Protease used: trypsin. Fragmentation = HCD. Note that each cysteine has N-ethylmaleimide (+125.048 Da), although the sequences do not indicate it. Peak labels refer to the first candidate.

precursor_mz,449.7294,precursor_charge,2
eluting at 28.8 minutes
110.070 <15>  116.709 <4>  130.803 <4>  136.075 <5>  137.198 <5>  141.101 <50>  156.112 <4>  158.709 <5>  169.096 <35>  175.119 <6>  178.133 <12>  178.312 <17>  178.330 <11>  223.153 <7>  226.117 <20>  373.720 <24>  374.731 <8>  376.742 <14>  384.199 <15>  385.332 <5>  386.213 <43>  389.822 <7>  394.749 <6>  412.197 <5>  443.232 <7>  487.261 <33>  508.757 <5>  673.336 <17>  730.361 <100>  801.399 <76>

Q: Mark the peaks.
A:
a2: 141.101
b2: 169.096
y1: 175.119
b3: 226.117
a4: 384.199
y4: 386.213
b4: 412.197
y5: 487.261
y6: 673.336
y7: 730.361
y8: 801.399

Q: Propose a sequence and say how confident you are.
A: PAGWTPGGR
Estimated confidence: almost certain

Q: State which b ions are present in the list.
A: b2, b3 and b4.